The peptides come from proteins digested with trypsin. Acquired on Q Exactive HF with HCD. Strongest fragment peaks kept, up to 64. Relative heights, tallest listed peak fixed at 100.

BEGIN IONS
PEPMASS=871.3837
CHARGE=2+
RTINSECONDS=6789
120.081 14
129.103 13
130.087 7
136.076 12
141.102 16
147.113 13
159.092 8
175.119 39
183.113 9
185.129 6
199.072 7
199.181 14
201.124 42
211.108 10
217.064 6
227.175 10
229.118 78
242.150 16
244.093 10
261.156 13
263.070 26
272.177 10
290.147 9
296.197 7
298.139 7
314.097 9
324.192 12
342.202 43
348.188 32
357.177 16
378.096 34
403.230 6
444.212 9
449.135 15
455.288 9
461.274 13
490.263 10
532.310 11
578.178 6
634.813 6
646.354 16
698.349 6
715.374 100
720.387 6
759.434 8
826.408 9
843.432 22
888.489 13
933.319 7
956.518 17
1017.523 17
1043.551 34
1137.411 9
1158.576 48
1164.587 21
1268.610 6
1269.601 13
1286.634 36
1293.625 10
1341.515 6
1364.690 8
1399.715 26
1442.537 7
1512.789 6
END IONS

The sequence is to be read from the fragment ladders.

The precursor sits at m/z 871.3837 with charge 2+, so the neutral mass is 1740.753 Da.

The y-ion series, read from the C-terminus, with a start of 19.018 (water plus a proton):
y1 147.113: +128.095 = K
y? 261.156: +114.043 = perhaps N, or G + G
y? 348.188: +87.032 = S
y? 461.274: +113.086 = L/I
y? 532.310: +71.036 = A
y? 646.354: +114.044 = N
y? 759.434: +113.080 = L/I
y? 888.489: +129.055 = E
y? 1017.523: +129.034 = E
y? 1164.587: +147.064 = F
y? 1293.625: +129.038 = E
MH+ minus the last y ion: 448.14 = an unresolved gap

The b ions, taken from the N-terminus, build up from a proton (1.007):
b2 263.070: +262.063 = a mass that would fit D + M(+15.99), or M + M
b3 378.096: +115.026 = D
b4 449.135: +71.039 = A
b5 578.178: +129.043 = E

Reading, N- to C-terminus: [262.063 Da]DAEFEELNALS[114.043 Da]K (unresolved stretches are given as masses). Leu and Ile weigh the same, so both are written L.

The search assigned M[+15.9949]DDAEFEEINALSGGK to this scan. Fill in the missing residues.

262.063 Da is M[+15.9949]D, whose residues add up to 262.062.
114.043 Da is GG, whose residues add up to 114.043.
Its calculated mass is 1740.751 Da, and the precursor gives 1740.753.

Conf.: near certain
Peak assignments: F immonium at 120.081; y1-H2O at 129.103; y1-NH3 at 130.087; y1 at 147.113; b2-CH4SO at 199.072; y3 at 261.156; b2 at 263.070; b3-CH4SO at 314.097; y4 at 348.188; EIN internal at 357.177; b3 at 378.096; b4 at 449.135; y5 at 461.274; y6 at 532.310; b5 at 578.178; y7 at 646.354; y8 at 759.434; y9 at 888.489; y10 at 1017.523; y11 at 1164.587; y12 at 1293.625
Likely also present: EVILQDSLQPQSLDR/2 at m/z 870.96, with y1 at 175.119; b2 at 229.118; y2 at 290.147; b3 at 342.202; y3 at 403.230; b4 at 455.288; y4 at 490.263; y6 at 715.374; y7 at 843.432; y8 at 956.518; y9 at 1043.551; y10 at 1158.576; y11 at 1286.634; y12 at 1399.715